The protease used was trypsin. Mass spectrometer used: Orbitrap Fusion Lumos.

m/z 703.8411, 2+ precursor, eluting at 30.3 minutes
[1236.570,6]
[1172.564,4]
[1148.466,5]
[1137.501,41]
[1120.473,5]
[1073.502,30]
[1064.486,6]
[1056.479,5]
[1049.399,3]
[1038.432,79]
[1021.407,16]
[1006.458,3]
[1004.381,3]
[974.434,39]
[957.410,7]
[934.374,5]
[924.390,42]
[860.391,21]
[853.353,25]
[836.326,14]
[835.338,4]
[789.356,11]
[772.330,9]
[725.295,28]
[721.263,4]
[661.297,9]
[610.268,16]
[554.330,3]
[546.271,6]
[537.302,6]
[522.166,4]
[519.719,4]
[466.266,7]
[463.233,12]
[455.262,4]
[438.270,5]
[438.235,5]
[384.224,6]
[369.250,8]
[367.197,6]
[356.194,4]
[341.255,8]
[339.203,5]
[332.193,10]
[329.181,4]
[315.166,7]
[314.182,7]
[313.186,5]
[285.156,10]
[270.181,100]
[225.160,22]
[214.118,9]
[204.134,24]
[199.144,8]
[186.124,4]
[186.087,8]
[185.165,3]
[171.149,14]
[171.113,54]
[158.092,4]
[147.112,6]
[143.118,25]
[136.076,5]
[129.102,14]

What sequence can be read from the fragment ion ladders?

The precursor at m/z 703.8411, charge 2+, has a neutral mass of 1405.668 Da.

y ions read from the C-terminal end; the starting point is water plus a proton (19.018):
y1 147.112: +128.094 = K
y2 204.134: +57.022 = G
y3 332.193: +128.059 = Q
y4 463.233: +131.040 = M
y5 610.268: +147.035 = M(+15.99)
y6 725.295: +115.027 = D
y7 853.353: +128.058 = Q
y8 924.390: +71.037 = A
y9 1038.432: +114.042 = N
y10 1137.501: +99.069 = V
y11 1236.570: +99.069 = V
Step from the last y ion to MH+: 170.10 = a gap that may be A + V, or G + L/I (this step gives no order)

Reading from the N-terminal end, the b series starts at a proton (1.007):
b2 171.113: +170.106 = a gap that may be A + V, or G + L/I (this step gives no order)
b3 270.181: +99.068 = V
b4 369.250: +99.069 = V
b6 554.330: +185.080 = a gap that may be A + N, or G + Q (this step gives no order)

What the steps support is {170.106}VVNAQDM(ox)MQGK; they leave the rest open.

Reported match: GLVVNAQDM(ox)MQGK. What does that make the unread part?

GL weighs 170.106, for the gap of 170.106.
Total: 1405.669 Da calculated, 1405.668 Da from the precursor.

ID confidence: fairly high, 95%
Peak assignments:
ion	m/z
y1	147.112
y2	204.134
y3	332.193
y4	463.233
y5	610.268
y6	725.295
y7	853.353
y8	924.390
y9	1038.432
y9^2+	519.719
y10	1137.501
y11	1236.570
b2	171.113
b3	270.181
b4	369.250
b6	554.330
y1-18	129.102
y2-18	186.124
y3-18	314.182
y3-17	315.166
y5-64	546.271
y6-64	661.297
y7-64	789.356
y7-18	835.338
y7-17	836.326
y8-64	860.391
y9-64	974.434
y9-17	1021.407
y10-64	1073.502
y10-17	1120.473
y11-64	1172.564
b5-17	466.266
b6-17	537.302
a2	143.118
a4	341.255
int NA-28	158.092
int VV-28	171.149
int NA	186.087
int VV	199.144
int VN	214.118
int VNA	285.156
int VVN	313.186
int VVNA	384.224
int QDM(ox)M	522.166